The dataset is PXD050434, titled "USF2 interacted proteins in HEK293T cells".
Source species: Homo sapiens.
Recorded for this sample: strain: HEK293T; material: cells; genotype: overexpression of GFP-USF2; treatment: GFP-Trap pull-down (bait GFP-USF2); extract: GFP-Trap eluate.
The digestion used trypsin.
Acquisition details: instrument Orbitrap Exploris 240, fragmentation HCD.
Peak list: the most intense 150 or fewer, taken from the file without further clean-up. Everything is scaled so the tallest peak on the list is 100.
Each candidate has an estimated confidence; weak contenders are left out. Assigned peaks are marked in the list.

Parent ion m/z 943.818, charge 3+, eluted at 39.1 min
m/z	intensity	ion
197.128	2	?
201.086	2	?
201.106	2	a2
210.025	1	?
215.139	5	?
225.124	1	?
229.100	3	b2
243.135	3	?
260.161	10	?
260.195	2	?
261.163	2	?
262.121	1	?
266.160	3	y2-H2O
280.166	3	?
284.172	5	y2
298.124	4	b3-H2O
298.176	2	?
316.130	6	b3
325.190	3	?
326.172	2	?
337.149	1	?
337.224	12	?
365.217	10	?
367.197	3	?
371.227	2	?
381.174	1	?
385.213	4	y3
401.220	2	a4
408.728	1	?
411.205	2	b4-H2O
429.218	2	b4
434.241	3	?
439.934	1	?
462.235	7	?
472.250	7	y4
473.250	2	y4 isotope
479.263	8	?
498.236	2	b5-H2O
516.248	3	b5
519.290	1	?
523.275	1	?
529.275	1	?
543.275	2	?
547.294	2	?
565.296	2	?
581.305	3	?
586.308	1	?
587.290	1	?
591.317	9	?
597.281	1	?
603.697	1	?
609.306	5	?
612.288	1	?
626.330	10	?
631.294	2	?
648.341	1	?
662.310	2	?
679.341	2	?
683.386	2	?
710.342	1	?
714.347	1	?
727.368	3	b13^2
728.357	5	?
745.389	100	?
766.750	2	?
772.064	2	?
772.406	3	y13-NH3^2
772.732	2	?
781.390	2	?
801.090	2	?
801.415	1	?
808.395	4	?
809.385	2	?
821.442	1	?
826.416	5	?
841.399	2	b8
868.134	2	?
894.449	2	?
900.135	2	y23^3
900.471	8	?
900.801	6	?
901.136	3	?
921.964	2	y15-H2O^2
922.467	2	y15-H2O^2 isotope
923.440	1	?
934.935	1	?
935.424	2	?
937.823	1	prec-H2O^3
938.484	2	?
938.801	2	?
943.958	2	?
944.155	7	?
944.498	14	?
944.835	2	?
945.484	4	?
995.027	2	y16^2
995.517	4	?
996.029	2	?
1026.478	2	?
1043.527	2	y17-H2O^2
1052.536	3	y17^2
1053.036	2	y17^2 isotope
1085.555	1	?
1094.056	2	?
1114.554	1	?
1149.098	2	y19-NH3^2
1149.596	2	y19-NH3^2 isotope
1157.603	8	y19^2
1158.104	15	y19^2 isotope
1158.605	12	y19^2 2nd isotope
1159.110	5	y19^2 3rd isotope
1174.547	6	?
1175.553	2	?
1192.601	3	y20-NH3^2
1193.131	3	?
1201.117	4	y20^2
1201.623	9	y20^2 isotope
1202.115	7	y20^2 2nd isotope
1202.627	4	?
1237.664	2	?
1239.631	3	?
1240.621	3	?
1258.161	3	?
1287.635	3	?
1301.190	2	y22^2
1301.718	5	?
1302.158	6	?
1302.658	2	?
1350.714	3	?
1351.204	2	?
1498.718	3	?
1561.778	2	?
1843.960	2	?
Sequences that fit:
* MPSLSPIDKNWPSRPYLFLDSTHK (very likely)
Elemental formula: C130H197N33O36S; Intensity explained: 26%; Cleavages seen: 11 of 23; From protein: Unconventional myosin-Ib (MYO1B, O43795); Residues: 889-912; Organism: Homo sapiens; Precursor neutral mass: 2828.432 Da